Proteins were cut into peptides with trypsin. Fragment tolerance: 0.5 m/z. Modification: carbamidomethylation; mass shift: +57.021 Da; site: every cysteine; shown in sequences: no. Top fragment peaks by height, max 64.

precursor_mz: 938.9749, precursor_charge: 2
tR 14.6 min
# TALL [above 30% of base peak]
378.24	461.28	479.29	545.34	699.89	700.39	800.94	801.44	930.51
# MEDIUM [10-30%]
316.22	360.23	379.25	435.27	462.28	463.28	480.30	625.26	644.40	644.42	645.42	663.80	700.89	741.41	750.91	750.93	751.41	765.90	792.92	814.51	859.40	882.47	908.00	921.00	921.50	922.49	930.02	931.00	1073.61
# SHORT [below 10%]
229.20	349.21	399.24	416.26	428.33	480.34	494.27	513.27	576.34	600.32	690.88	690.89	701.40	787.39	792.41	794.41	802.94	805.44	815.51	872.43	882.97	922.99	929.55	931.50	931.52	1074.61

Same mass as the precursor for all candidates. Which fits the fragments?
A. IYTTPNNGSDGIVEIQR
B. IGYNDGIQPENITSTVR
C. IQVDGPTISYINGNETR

Answer: A
Match counts for b and y ions: 12 for A, 2 for B and 5 for C.

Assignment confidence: very high, 99%
Peaks accounted for:
y13++	699.89
b4-H2O	461.28
y15++	800.94
y4	545.34
b3	378.24
b4	479.29
precursor-H2O++	930.02
y7	814.51
y5	644.40
b4 M+1	480.30
b4-H2O M+1	462.28
y10	1073.61
y16++	882.47
b3-H2O	360.23
y8	929.55
y10 M+1	1074.61
y3-NH3	399.24
b5	576.34
y3	416.26
y13-H2O++	690.88
y7 M+1	815.51
b7-NH3	787.39